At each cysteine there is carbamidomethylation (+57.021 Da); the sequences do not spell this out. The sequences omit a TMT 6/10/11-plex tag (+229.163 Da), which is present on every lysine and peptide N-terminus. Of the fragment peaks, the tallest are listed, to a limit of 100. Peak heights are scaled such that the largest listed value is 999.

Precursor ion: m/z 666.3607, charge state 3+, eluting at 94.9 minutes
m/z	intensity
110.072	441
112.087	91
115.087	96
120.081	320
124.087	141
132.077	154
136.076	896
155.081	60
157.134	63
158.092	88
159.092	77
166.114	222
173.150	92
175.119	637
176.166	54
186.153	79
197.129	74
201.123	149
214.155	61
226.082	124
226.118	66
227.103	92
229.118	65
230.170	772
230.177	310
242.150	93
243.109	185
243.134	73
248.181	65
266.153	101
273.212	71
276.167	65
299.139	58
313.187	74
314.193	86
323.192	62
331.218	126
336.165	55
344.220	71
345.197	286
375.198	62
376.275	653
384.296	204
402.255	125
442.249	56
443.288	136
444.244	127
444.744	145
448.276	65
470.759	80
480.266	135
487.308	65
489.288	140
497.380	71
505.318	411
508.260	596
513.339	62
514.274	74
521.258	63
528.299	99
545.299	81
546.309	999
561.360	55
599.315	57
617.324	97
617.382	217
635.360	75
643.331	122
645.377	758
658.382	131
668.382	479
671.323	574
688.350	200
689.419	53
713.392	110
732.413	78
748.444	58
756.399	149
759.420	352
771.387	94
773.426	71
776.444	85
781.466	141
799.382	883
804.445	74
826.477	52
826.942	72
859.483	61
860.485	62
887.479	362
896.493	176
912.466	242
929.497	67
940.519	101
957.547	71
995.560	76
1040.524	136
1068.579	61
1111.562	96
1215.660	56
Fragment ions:
175.119 → y1
331.218 → y2
166.114 → y2^2+
266.153 → y4^2+
773.426 → y6
957.547 → y8
826.942 → y13^2+
345.197 → b1
508.260 → b2
671.323 → b3
799.382 → b4
912.466 → b5
1040.524 → b6
1111.562 → b7
158.092 → y1-17
314.193 → y2-17
442.249 → y3-18
514.274 → y4-17
756.399 → y6-17
940.519 → y8-17
470.759 → y8-17^2+
1068.579 → y9-17
480.266 → a2
643.331 → a3
771.387 → a4
313.187 → internal-LQA
112.087 → Imm-R-17
136.076 → Imm-Y
230.170 → whole tag
Ranking:
- DYYQLQAILEAERR (prob. 99%)
Modified residues: only the fixed ones
Chemical formula: C86[13C]4H142N23[15N]O27
Calculated monoisotopic mass: 1996.0581 Da
Precursor error: +1.1 ppm
Share of listed intensity explained: 39%
Bond coverage: 11 of 13
Source protein: Rho-associated protein kinase 1 (ROCK1, Q13464)
Residues: 602-615
Precursor neutral mass: 1996.060 Da
Residues whose order the peaks leave open: L9-E10, A11-E12

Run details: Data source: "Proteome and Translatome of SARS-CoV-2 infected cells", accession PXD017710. The sample material stems from Homo sapiens. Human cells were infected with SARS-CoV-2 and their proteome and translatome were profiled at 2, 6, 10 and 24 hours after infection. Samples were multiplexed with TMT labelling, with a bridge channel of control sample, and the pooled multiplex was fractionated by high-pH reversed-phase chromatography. Experimental condition: run type: fraction series; material: cells; fraction: 4. Digestion of the proteins employed trypsin. Spectra were acquired by HCD fragmentation; the instrument was Q Exactive HF.